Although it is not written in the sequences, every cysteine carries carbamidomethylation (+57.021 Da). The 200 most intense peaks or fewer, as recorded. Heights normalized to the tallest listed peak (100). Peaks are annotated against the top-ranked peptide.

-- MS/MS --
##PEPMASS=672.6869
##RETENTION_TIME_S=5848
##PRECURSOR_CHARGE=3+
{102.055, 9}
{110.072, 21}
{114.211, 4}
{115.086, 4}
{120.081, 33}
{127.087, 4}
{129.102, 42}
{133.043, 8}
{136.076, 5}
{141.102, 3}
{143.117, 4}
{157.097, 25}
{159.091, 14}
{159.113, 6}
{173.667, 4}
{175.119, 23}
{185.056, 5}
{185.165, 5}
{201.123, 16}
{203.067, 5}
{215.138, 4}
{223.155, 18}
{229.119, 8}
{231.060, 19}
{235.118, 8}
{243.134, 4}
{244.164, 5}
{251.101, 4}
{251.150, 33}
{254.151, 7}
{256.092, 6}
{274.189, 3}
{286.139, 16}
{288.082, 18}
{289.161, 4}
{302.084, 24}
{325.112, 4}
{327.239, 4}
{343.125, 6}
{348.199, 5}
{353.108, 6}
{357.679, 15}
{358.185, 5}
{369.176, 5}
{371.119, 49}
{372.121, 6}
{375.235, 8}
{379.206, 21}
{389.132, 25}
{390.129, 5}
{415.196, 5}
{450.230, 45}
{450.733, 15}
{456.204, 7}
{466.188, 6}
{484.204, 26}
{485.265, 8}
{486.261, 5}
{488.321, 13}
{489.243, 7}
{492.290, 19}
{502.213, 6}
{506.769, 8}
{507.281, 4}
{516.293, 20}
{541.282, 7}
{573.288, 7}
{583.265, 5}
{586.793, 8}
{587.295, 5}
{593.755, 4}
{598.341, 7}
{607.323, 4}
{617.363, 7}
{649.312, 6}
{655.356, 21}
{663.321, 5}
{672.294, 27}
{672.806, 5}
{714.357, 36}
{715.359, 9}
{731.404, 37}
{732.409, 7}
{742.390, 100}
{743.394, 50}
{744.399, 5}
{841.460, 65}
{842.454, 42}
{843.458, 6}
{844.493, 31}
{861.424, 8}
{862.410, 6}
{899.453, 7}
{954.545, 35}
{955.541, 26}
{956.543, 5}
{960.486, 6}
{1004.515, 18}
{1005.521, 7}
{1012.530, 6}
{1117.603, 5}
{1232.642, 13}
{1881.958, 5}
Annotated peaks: {"175.119": "y1 +R", "274.189": "y2 +V", "375.235": "y3 +T", "488.321": "y4 +I", "617.363": "y5 +E", "731.404": "y6 +N", "844.493": "y7 +L", "1004.515": "y8 +C", "1117.603": "y9 +L", "1232.642": "y10 +D", "251.150": "b2 +HL", "348.199": "b3 +P", "485.265": "b4 +H", "243.134": "b4^2", "598.341": "b5 +L", "899.453": "b7 +WD", "450.230": "b7^2", "1012.530": "b8 +L", "506.769": "b8^2", "586.793": "b9^2 +C", "223.155": "a2", "415.196": "internal LWD", "649.312": "internal PHLWD", "102.055": "E immonium", "110.072": "H immonium", "133.043": "C(cam) immonium", "159.091": "W immonium", "450.733": "b7^2 13C", "587.295": "b9^2 13C", "732.409": "y6 13C", "1005.521": "y8 13C"}
First choice: HLPHLWDLCLNEITVR, probability 99%
Elemental formula: C91H142N26O24S
Bond coverage: 14 of 15
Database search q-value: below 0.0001
Order taken from the database: H1-L2

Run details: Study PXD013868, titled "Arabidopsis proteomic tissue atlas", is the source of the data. Origin (species): Arabidopsis thaliana. Experimental condition: strain: Columbia-0; genotype: wild type. Proteins were subjected to digestion with trypsin. Fragment spectra were generated by HCD and measured on Q Exactive HF.